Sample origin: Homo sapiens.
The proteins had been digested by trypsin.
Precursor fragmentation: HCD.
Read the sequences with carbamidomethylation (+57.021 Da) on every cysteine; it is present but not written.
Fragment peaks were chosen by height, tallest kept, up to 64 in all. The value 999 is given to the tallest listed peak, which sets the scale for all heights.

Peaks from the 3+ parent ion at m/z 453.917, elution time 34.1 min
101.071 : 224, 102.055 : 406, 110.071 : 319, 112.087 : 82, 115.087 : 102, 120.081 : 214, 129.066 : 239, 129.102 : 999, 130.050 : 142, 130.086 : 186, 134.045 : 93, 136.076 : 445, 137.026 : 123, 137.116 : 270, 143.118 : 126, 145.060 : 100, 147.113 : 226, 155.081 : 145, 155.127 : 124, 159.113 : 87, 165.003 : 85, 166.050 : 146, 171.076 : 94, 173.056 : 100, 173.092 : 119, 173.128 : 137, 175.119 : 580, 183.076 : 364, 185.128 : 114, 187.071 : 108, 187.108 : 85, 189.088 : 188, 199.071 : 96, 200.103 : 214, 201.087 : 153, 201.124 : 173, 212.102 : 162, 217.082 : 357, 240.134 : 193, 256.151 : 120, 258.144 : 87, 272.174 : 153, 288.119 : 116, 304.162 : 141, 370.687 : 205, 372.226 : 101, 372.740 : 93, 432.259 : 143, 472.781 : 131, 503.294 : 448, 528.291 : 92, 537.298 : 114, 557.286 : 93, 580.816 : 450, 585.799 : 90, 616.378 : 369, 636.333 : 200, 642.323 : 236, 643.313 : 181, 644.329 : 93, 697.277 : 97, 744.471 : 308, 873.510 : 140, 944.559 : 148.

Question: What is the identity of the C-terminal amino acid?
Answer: R (arginine).

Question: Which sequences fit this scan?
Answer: AQSEAEKLAKER
Match probability: 0.99

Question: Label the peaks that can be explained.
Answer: 175.119 y1 | 304.162 y2 | 432.259 y3 | 503.294 y4 | 616.378 y5 | 744.471 y6 | 372.740 y6++ | 873.510 y7 | 944.559 y8 | 472.781 y8++ | 537.298 y9++ | 580.816 y10++ | 200.103 b2 | 528.291 y9-H2O++ | 636.333 y11-NH3++ | 183.076 b2-NH3 | 288.119 SEA internal | 101.071 immonium Q | 102.055 immonium E | 112.087 immonium R-NH3

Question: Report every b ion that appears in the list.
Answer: b2.

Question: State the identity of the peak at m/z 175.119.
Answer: The ion y1 gives the peak at m/z 175.119; it corresponds to the last residue (R), charge 1+.

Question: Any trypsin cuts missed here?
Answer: Yes; the enzyme missed 2, after K7 and K10.

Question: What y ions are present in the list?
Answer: y1, y2, y3, y4, y5, y6, y7, y8, y9 and y10.